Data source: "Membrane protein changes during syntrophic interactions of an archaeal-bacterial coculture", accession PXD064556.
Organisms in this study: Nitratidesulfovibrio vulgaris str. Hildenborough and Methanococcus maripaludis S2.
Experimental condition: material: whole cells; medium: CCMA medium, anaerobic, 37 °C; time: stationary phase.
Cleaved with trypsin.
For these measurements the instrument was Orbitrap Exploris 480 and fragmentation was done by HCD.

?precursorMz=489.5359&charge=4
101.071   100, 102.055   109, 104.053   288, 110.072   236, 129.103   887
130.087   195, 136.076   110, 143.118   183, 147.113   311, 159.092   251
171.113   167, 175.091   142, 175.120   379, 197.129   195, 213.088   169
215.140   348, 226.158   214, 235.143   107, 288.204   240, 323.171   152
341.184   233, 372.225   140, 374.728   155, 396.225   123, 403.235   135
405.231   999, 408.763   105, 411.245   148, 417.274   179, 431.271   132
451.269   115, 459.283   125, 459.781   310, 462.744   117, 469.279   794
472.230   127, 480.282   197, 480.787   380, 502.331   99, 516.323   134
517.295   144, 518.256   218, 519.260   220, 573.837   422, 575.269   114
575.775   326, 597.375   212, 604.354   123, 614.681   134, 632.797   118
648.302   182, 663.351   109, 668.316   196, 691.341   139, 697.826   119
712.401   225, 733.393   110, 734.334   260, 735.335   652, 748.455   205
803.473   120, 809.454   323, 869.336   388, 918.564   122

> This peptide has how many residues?
Number of residues: 18.

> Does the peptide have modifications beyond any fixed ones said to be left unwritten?
None.

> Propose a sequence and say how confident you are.
LGHKLQALGLDPDKPPQK
Confidence: 99%

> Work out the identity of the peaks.
| m/z | ion |
|---|---|
| 405.231 | y7++ |
| 129.103 | y1-H2O |
| 469.279 | y4 |
| 573.837 | b11++ |
| 809.454 | y7 |
| 147.113 | y1 |
| 459.781 | b9++ |
| 110.072 | immonium H |
| 341.184 | int PDK |
| 712.401 | y6 |
| 226.158 | int KP |
| 597.375 | y5 |
| 748.455 | b7 |
| 130.087 | y1-NH3 |
| 143.118 | a2 |
| 213.088 | int DP |
| 171.113 | b2 |
| 374.728 | b7++ |
| 323.171 | int PPQ |
| 372.225 | y3 |
| 516.323 | b10++ |
| 614.681 | y17+++ |
| 431.271 | b8++ |
| 396.225 | y7-H2O++ |
| 918.564 | b9 |
| 462.744 | y8++ |
| 451.269 | b9-NH3++ |
| 663.351 | int PDKPPQ |
| 235.143 | y4++ |
| 101.071 | immonium Q |

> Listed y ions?
y1, y3, y4, y5, y6, y7, y8 and y17.

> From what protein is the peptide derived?
Snf2 family protein (DVU_2085, Q72AB2, Nitratidesulfovibrio vulgaris), residues 524 to 541.

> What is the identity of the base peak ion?
The ion at m/z 405.231 is y7++, corresponding to the last 7 residues (PDKPPQK), charge 2+.